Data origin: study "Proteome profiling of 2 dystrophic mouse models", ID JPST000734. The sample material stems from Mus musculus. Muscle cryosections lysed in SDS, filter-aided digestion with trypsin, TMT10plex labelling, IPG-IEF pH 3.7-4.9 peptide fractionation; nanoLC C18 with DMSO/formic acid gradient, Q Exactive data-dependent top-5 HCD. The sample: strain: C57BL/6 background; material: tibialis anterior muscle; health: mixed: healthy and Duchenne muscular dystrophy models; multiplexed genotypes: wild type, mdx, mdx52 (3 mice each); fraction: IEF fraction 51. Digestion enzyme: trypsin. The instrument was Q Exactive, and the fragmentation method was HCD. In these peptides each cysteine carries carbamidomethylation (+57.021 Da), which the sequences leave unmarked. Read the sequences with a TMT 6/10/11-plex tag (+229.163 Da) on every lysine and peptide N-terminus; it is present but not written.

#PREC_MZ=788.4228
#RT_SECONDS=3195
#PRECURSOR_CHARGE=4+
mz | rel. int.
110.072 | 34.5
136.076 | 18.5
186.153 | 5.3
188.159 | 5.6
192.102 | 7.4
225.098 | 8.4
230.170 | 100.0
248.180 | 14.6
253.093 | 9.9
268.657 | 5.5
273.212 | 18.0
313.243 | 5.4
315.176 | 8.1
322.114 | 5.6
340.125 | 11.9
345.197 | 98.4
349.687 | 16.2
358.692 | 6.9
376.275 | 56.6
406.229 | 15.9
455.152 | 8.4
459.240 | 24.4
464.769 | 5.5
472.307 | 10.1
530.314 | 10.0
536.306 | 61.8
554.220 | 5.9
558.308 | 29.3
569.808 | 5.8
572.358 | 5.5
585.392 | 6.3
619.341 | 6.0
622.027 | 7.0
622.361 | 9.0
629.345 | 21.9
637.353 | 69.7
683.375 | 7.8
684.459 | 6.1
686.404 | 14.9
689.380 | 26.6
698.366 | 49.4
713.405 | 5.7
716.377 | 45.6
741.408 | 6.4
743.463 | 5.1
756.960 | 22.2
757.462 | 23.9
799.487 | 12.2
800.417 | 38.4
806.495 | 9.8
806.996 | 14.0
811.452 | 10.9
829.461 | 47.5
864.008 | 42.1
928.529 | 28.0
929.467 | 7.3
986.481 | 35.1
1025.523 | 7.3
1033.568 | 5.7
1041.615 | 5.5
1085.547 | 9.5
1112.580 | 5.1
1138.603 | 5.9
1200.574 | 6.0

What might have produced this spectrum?
N[Deamidated]NVASLVINKVDHSDVGEYTCK (fairly high)

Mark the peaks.
230.170 [cleaved tag], 345.197 [b_1], 637.353 [y_3], 536.306 [y_2], 376.275 [y_1], 698.366 [b_5-H2O], 829.461 [b_6], 716.377 [b_5], 864.008 [b_12^2+], 800.417 [y_4], 986.481 [y_6], 110.072 [imm(H)], 558.308 [b_3], 928.529 [b_7], 689.380 [b_15^3+], 459.240 [b_2], 757.462 [b_10^2+ M+1], 756.960 [b_10^2+], 629.345 [b_4], 136.076 [imm(Y)], 686.404 [NKVD internal], 806.996 [b_11^2+ M+1], 340.125 [DHS internal], 811.452 [b_6-H2O], 472.307 [NK internal], 530.314 [a_3], 253.093 [DH internal], 806.495 [b_11^2+], 1085.547 [y_7], 622.361 [b_13^3+ M+1], 455.152 [DHSD internal], 225.098 [HS internal], 929.467 [y_5], 622.027 [b_13^3+], 741.408 [b_17^3+], 585.392 [INK internal], 684.459 [VINK internal], 619.341 [y_3-H2O], 1200.574 [y_8], 1033.568 [b_15^2+], 322.114 [DHS-H2O internal], 572.358 [KVD internal], 1041.615 [b_8], 268.657 [y_2^2+]

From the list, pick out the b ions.
b1, b2, b3, b4, b5, b6, b7, b8, b10, b11, b12, b13, b15 and b17.

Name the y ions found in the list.
y1, y2, y3, y4, y5, y6, y7 and y8.